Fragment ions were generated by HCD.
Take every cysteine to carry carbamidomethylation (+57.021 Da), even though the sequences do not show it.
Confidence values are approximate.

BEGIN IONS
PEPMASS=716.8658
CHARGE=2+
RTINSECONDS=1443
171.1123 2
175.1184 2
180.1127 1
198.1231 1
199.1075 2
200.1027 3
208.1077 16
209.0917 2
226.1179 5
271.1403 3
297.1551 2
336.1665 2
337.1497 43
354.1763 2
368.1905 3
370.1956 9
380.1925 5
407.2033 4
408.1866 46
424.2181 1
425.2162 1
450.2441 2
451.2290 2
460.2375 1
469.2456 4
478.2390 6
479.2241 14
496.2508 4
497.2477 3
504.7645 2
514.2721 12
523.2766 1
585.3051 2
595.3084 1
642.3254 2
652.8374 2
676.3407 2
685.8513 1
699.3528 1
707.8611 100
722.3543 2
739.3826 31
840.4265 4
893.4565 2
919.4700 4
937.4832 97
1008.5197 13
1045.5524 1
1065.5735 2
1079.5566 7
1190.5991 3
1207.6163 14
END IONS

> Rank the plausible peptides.
QPQAAPTPGAPQNR
Est. probability: 99%

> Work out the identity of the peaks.
171.1123 (PT-CO internal); 175.1184 (y1); 198.1231 (a2); 199.1075 (PT internal); 200.1027 (QA internal); 208.1077 (b2-H2O); 209.0917 (b2-NH3); 226.1179 (b2); 271.1403 (QAA internal); 297.1551 (PQA internal); 336.1665 (b3-H2O); 337.1497 (b3-NH3); 354.1763 (b3); 368.1905 (PQAA internal); 370.1956 (y7 2+); 407.2033 (b4-H2O); 408.1866 (b4-NH3); 424.2181 (PTPGA internal); 425.2162 (b4); 451.2290 (PGAPQ internal); 460.2375 (y9-H2O 2+); 469.2456 (y9 2+); 478.2390 (b5-H2O); 479.2241 (b5-NH3); 496.2508 (b5); 497.2477 (y4-NH3); 504.7645 (y10 2+); 514.2721 (y4); 585.3051 (y5); 595.3084 (y12-H2O 2+); 642.3254 (y6); 652.8374 (y13 2+); 676.3407 (b7-H2O); 707.8611 (precursor-H2O 2+); 722.3543 (y7-NH3); 739.3826 (y7); 840.4265 (y8); 937.4832 (y9); 1008.5197 (y10); 1079.5566 (y11); 1190.5991 (y12-NH3); 1207.6163 (y12)